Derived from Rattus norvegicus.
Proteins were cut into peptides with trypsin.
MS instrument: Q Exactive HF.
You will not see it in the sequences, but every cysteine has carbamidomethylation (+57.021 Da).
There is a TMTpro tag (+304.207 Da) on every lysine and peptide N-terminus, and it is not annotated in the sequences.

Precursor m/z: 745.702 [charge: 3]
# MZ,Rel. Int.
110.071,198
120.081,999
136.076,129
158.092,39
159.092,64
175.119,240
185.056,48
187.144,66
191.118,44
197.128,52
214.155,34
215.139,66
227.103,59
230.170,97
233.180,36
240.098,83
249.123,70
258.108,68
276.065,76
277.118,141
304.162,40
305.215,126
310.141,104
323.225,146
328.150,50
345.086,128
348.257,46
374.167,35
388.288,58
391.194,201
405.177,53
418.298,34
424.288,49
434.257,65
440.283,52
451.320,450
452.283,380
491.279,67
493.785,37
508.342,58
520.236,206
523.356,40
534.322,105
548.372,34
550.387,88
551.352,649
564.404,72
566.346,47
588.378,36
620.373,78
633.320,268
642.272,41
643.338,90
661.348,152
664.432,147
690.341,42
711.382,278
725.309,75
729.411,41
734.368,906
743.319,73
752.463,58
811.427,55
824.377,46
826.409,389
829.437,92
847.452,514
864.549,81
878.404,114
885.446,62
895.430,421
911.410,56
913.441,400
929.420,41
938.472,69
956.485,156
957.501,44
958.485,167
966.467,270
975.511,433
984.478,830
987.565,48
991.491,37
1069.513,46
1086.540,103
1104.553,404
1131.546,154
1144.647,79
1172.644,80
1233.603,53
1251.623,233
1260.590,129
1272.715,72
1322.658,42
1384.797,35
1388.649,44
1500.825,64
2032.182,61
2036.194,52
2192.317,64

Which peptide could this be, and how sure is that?
FVCDSAFEQITLESER 0.99

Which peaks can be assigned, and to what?
120.081 → immonium F
158.092 → y(1)-NH3
175.119 → y(1)
187.144 → internal IT-CO
197.128 → internal IT-H2O
215.139 → internal IT
240.098 → internal EQ-H2O
249.123 → internal FE-CO
258.108 → internal EQ
276.065 → internal CD
277.118 → internal FE
304.162 → y(2)
305.215 → whole tag
374.167 → y(3)-NH3
391.194 → y(3)
405.177 → internal FEQ
424.288 → a(1)
452.283 → b(1)
520.236 → y(4)
523.356 → a(2)
551.352 → b(2)
633.320 → y(5)
711.382 → b(3)
734.368 → y(6)
826.409 → b(4)
829.437 → y(7)-H2O
847.452 → y(7)
885.446 → a(5)
895.430 → b(5)-H2O
913.441 → b(5)
956.485 → a(6)
957.501 → y(8)-H2O
958.485 → y(8)-NH3
966.467 → b(6)-H2O
975.511 → y(8)
984.478 → b(6)
1086.540 → y(9)-H2O
1104.553 → y(9)
1131.546 → b(7)
1233.603 → y(10)-H2O
1251.623 → y(10)
1260.590 → b(8)
1322.658 → y(11)
1388.649 → b(9)

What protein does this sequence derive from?
Pre-mRNA processing factor 40 homolog B (Prpf40b, A0ABK0M0G0), residues 717 to 732.

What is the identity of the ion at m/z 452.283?
At m/z 452.283 the ion is b(1), which denotes the first residue (F), charge 1+.